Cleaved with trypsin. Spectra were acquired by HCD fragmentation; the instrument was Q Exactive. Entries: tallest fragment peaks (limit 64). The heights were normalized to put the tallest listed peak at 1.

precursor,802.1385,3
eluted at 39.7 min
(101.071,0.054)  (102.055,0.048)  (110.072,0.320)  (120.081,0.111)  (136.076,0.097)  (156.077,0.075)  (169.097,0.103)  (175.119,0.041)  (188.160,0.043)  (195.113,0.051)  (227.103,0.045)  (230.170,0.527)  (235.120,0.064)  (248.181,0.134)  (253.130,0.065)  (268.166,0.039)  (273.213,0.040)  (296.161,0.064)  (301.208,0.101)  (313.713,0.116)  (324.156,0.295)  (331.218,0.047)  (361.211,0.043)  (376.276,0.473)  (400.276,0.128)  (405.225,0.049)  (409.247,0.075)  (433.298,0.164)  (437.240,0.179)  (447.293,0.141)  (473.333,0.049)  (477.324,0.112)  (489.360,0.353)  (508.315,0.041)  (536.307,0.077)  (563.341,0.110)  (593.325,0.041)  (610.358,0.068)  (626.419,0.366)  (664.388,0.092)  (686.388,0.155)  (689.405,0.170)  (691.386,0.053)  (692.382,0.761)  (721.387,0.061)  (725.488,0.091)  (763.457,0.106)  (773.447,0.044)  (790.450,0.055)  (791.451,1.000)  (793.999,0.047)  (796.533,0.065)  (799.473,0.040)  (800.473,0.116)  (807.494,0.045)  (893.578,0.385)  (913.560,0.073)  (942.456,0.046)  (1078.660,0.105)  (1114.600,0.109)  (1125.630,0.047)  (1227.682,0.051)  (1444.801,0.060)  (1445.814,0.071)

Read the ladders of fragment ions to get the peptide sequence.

The precursor ion at m/z 802.1385 carries charge 3+, so its neutral mass is 2403.394 Da.

y ladder as read from the C-terminus, with water plus a proton (19.018) as the base:
y1 376.276: +357.258 = K(+229.16)
y2 489.360: +113.084 = L/I
y3 626.419: +137.059 = H
y4 725.488: +99.069 = V
y5 796.533: +71.045 = A
y6 893.578: +97.045 = P
y8 1078.660: +185.082 = a gap that fits A + N, or G + Q (order open)
MH+ exceeds the last y ion by 1325.74, corresponding to a gap that this step does not resolve

Start at 1.007 (a proton) and follow the b series from the N-terminus:
b1 301.208: +300.201 = A with the terminal +229.16
b2 400.276: +99.068 = V
b3 563.341: +163.065 = Y
b4 692.382: +129.041 = E
b5 791.451: +99.069 = V
b(n) 1114.600: +323.149 = a gap that fits H + W (order open)
b(n) 1227.682: +113.082 = L/I

Across the two ladders, b 1227.682 to the complement of y 1078.660: 99.07 = V

That gives [TMT6plex]-AVYEV(323.149 Da)LV(185.082 Da)PAVHLK[TMT6plex]; these steps do not settle the rest. Read L as L or I.

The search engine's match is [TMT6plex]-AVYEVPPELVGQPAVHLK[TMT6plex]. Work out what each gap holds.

Gap 323.149 -> PPE (323.148)
Gap 185.082 -> GQ (185.080)
Calculated mass 2403.393 Da; observed 2403.394 Da.

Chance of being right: 0.99
Peak annotations:
- 791.45: b5
- 692.38: b4
- 230.17: cleaved tag
- 376.28: y1
- 893.58: y6
- 626.42: y3
- 489.36: y2
- 110.07: imm. H
- 324.16: internal PPE
- 437.24: internal PPEL
- 447.29: y6++
- 400.28: b2
- 313.71: y3++
- 563.34: b3
- 1114.60: b8
- 763.46: a5
- 1078.66: y8
- 169.10: internal PA
- 301.21: b1
- 136.08: imm. Y
- 664.39: a4
- 725.49: y4
- 536.31: internal PPELV
- 796.53: y5
- 101.07: imm. Q
- 1227.68: b9
- 195.11: internal PP
- 405.23: internal PAVH
- 102.06: imm. E
- 227.10: internal PE
- 773.45: b5-H2O
- 273.21: a1
- 268.17: internal PAV